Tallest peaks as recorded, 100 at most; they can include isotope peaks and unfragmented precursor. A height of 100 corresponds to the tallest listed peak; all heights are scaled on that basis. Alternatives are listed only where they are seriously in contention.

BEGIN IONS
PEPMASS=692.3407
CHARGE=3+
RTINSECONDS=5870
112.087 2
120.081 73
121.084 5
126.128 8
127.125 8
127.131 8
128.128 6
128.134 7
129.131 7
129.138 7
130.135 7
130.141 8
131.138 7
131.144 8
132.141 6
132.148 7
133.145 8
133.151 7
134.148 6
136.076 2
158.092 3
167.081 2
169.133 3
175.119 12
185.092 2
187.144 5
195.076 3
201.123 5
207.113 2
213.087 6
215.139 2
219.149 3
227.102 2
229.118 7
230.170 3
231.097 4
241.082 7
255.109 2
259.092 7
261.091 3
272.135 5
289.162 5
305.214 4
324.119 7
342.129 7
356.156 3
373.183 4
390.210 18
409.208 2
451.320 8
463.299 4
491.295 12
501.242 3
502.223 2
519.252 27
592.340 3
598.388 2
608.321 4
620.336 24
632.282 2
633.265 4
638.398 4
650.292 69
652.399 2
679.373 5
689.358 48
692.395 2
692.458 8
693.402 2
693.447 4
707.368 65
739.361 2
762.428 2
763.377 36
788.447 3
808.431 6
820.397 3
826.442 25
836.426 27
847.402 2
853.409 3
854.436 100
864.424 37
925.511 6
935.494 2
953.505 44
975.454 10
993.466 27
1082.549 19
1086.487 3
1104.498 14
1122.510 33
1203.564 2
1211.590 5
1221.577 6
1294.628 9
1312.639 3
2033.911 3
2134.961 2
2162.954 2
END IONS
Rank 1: [+304.2071]-WESFVEETLMETNR - 99%
PTMs: a TMTpro tag on the N-terminus
Formula: C85[13C]7H140N20[15N]2O30S
Mass error: +0.0 ppm
Intensity explained: 90%
Bonds covered: 13 of 13
Organism: Rattus norvegicus
Annotation:
112.087: R-17 immonium
120.081: F immonium
121.084: F immonium isotope
126.128: reporter ion
127.125: reporter ion
127.131: reporter ion
128.128: reporter ion
128.134: reporter ion
129.131: reporter ion
129.138: reporter ion
130.135: reporter ion
130.141: reporter ion
131.138: reporter ion
131.144: reporter ion
132.141: reporter ion
132.148: reporter ion
133.145: reporter ion
133.151: reporter ion
134.148: reporter ion
158.092: y1-17
175.119: y1
187.144: int TL-28
201.123: int VE-28
213.087: int ET-18
215.139: int TL
229.118: int VE
231.097: int ET
241.082: int EE-18
259.092: int EE
261.091: int ME
272.135: y2-17
289.162: y2
305.214: cleaved tag
373.183: y3-17
390.210: y3
463.299: a1
491.295: b1
501.242: y4-18
502.223: y4-17
519.252: y4
592.340: a2
620.336: b2
632.282: y5-18
633.265: y5-17
650.292: y5
679.373: a3
689.358: b3-18
707.368: b3
763.377: y6
826.442: a4
836.426: b4-18
847.402: y7-17
854.436: b4
864.424: y7
925.511: a5
935.494: b5-18
953.505: b5
975.454: y8-18
993.466: y8
1082.549: b6
1104.498: y9-18
1122.510: y9
1203.564: y10-18
1211.590: b7
1221.577: y10
1294.628: b8-18
1312.639: b8

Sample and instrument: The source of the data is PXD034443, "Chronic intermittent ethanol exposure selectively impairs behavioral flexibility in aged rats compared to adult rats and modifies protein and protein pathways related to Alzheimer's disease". The sample under study is from Rattus norvegicus. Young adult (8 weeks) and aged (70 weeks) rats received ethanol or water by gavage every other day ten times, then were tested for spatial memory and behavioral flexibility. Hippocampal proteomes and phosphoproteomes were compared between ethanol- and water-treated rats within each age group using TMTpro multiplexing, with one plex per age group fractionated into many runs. Sample conditions: material: hippocampus; time: young adult (8 weeks old at start); tmt mix: ethanol gavage and water gavage rats; fraction: 21. The protease used was trypsin. Spectra were acquired on Q Exactive HF.